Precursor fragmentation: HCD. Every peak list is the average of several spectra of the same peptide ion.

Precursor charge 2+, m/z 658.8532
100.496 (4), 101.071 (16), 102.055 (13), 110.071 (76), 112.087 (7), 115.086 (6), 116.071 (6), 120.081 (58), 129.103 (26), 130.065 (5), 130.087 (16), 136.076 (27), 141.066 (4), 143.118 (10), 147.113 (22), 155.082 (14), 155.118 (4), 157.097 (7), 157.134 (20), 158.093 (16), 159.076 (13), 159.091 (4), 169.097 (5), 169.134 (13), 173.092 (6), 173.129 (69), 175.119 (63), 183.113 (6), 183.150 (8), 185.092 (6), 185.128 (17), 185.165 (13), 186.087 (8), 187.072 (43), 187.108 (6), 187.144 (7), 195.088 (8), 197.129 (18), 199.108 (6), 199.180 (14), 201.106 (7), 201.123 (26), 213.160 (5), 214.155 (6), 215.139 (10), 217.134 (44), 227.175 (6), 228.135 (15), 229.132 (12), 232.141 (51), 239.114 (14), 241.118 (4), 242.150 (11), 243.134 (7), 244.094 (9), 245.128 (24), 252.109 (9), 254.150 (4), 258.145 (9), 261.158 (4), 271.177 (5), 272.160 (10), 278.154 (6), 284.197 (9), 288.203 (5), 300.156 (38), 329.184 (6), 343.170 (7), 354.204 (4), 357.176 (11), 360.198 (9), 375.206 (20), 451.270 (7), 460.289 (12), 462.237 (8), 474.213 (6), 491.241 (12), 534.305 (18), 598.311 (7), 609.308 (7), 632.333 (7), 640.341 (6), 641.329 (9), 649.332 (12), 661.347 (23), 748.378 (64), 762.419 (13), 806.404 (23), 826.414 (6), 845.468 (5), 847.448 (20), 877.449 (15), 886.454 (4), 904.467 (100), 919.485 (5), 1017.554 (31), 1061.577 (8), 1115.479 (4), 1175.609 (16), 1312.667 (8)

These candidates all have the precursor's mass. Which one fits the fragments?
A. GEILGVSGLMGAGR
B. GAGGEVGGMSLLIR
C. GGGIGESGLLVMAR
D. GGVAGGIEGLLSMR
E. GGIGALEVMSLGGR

(A)
Matched b and y ions per candidate: 11 for A, 3 for B, 1 for C, 2 for D and 5 for E.

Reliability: 0.99
Fragment matches:
mz,ion
175.119,y1
232.141,y2
360.198,y4
491.241,y5
661.347,y7
748.378,y8
847.448,y9
904.467,y10
1017.554,y11
187.072,b2
300.156,b3
158.093,y1-NH3
343.170,y4-NH3
474.213,y5-NH3
886.454,y10-H2O
159.076,a2
272.160,a3
186.087,int GAG
258.145,int SGL
284.197,int ILG
102.055,imm. E
112.087,imm. R-NH3